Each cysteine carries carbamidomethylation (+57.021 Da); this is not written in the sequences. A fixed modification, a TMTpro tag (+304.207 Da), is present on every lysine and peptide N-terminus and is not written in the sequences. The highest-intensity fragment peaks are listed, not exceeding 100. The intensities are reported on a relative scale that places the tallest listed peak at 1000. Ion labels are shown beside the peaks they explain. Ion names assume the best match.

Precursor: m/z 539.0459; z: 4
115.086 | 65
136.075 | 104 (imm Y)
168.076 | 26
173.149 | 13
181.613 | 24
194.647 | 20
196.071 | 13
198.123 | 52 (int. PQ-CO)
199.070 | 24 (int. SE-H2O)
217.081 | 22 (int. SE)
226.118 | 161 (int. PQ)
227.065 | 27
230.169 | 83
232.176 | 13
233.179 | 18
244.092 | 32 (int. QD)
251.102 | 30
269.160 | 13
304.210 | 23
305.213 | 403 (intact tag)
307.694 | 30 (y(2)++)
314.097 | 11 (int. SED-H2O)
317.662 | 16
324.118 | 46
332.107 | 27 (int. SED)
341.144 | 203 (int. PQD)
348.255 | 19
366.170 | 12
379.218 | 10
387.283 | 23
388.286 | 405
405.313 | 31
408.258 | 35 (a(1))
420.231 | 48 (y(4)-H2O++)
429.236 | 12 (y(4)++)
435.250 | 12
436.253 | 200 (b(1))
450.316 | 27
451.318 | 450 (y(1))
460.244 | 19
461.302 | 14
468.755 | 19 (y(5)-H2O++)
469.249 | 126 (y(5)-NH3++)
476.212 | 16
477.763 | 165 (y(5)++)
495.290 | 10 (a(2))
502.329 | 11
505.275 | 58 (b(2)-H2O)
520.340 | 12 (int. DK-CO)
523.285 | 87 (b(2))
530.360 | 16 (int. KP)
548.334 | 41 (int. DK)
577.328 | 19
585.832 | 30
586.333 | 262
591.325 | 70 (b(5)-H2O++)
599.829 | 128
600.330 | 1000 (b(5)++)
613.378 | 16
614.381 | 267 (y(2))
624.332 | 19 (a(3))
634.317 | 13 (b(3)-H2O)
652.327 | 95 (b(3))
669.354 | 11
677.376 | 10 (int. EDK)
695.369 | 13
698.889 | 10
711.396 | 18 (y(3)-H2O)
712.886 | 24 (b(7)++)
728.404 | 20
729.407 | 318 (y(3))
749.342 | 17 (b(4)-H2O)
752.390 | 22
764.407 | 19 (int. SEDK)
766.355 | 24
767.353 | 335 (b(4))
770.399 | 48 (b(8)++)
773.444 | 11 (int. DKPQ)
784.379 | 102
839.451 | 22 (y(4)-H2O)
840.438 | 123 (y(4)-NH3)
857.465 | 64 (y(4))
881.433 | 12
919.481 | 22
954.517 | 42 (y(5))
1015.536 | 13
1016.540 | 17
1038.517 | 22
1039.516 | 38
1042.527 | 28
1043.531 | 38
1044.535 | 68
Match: MSEDKPQDYK
Est. probability: 99%
Mods: only the fixed ones; Theoretical neutral mass: 2152.1656 Da; Neutral mass: 2152.154 Da; Stretches of unproven order: none

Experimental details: The sample was sourced from Homo sapiens. Conditions of this sample: material: Merkel cell carcinoma cells. The proteins underwent trypsin digestion. Instrument and fragmentation method: Orbitrap Eclipse, HCD.